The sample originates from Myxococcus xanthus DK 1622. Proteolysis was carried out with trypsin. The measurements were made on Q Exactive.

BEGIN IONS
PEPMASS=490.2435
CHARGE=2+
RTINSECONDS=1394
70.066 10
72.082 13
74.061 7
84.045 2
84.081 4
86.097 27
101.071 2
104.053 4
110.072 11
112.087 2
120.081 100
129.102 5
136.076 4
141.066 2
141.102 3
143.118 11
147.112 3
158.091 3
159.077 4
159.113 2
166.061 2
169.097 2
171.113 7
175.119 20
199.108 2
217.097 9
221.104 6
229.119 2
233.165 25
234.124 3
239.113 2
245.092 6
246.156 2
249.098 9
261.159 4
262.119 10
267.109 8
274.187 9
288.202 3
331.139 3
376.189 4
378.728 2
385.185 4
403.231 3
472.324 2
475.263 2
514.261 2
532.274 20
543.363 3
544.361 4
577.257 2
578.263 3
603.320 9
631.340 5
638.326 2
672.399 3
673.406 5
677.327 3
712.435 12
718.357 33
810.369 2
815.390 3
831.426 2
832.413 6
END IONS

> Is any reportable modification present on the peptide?
No modification to report.

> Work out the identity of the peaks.
y1+ 175.119, y2+ 274.187, y3+ 403.231, y4+ 532.274, y5+ 631.340, y7+ 832.413, b2+ 262.119, b5+ 577.257, y1-NH3+ 158.091, y4-H2O+ 514.261, y7-NH3+ 815.390, b2-NH3+ 245.092, b3-H2O+ 331.139, a2+ 234.124, internal VE 229.119, imm(V) 72.082, imm(E-H2O) 84.045, imm(R-NH3) 112.087, imm(F) 120.081

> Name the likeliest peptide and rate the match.
FNSVEEVR
Confidence: probable

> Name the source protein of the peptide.
TonB-dependent receptor (MXAN_4746, Q1D365), residues 267 to 274.

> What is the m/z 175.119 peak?
The peak at m/z 175.119 is assigned to y1+, which represents the last residue (R), charge 1+.

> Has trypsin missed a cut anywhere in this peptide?
Missed sites: 0.

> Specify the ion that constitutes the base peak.
The ion observed at m/z 120.081 is imm(F). It represents the immonium ion of phenylalanine.